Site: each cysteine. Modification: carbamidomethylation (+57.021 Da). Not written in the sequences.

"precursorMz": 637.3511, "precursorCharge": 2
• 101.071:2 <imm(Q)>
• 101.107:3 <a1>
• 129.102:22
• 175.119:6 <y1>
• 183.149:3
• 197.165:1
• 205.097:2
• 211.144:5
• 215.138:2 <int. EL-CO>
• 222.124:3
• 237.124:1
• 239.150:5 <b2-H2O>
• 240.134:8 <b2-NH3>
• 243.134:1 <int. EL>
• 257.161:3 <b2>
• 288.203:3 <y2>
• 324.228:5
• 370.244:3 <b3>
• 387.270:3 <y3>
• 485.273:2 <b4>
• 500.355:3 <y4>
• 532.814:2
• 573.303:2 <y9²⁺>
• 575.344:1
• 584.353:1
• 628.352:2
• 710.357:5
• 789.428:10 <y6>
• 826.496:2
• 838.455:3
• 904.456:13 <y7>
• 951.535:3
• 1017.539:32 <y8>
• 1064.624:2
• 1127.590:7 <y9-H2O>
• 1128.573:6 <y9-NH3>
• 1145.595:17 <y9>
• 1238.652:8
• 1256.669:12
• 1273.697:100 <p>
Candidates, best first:
1. KQLDCELVIR, 50%
2. KQLDCEIVIR, 50%
These differ only by I and L, which have the same mass.

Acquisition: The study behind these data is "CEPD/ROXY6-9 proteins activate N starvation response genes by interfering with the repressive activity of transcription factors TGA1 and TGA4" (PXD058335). The sample is from Arabidopsis thaliana. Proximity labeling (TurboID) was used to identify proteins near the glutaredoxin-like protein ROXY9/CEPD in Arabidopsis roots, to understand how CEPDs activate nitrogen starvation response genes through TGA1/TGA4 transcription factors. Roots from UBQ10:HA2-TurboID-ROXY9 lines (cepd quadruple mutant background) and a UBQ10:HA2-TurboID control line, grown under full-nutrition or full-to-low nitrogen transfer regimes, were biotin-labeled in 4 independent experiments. Sample conditions: strain: Col-0; material: root; treatment: biotin 150 µM, 1 h; extract: streptavidin pull-down of biotinylated proteins. Proteins were proteolysed with trypsin. Source instrument: Q Exactive HF. Where isotope peaks gave a fragment's charge, it was converted to its singly charged m/z.